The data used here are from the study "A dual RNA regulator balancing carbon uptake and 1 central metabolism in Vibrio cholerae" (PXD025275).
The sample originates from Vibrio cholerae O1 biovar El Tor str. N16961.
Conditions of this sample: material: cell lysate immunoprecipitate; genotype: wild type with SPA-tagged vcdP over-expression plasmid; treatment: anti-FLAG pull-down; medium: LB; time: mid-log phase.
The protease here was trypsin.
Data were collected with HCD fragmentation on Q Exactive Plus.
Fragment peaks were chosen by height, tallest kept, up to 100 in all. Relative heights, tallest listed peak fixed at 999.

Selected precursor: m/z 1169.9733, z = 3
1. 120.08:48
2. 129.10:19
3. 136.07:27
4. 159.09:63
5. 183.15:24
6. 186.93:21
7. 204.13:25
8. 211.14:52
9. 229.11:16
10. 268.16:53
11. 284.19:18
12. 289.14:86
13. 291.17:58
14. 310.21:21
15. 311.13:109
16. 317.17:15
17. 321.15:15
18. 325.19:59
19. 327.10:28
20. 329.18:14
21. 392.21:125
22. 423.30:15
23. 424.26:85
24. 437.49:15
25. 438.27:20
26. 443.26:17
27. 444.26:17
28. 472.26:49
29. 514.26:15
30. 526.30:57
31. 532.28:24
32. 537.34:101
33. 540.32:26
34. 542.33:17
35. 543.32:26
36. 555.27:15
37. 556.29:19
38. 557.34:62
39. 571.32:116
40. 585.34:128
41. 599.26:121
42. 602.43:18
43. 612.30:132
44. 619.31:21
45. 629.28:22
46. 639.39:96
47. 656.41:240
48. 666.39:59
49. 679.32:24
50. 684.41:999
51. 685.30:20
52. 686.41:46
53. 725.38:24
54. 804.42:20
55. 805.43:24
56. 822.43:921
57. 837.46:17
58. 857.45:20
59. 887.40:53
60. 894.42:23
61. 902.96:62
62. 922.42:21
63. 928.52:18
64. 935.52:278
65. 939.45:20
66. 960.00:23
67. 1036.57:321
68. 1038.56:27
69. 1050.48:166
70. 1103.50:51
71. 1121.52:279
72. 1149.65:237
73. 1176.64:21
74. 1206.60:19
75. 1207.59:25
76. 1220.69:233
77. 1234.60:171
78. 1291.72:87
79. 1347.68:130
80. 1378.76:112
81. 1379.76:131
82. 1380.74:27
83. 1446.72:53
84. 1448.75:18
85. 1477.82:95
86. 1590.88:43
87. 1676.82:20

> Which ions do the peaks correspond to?
immonium F = 120.08 | y1-H2O = 129.10 | immonium Y = 136.07 | immonium W = 159.09 | int PL-CO = 183.15 | y2 = 204.13 | int PL = 211.14 | int GPL = 268.16 | y3 = 291.17 | int PLV = 310.21 | int GGPL = 325.19 | int VSAA = 329.18 | y4 = 392.21 | a5 = 444.26 | b5 = 472.26 | int PLGYT = 532.28 | y5 = 555.27 | b6 = 585.34 | y6 = 612.30 | int PLGYTS = 619.31 | a7 = 656.41 | b7-H2O = 666.39 | b7 = 684.41 | y7 = 725.38 | y8-H2O = 804.42 | y8 = 822.43 | b9 = 928.52 | y9 = 935.52 | y10 = 1036.57 | y11 = 1149.65 | b11 = 1176.64 | y12 = 1220.69 | y13 = 1291.72 | y14 = 1378.76 | y14 13C = 1379.76 | y15 = 1477.82

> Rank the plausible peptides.
LFGGPLVPFTFWGWQAIIVSAAITLPLGYTSGK, 0.99

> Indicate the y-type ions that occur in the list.
y2, y3, y4, y5, y6, y7, y8, y9, y10, y11, y12, y13, y14 and y15.

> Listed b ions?
b5, b6, b7, b9 and b11.

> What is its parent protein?
cytochrome-c oxidase (VC_1442, Q9KS19), residues 93 to 125.

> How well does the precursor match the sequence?
Using the theoretical m/z of 1169.9742, one obtains an error of -0.7 ppm.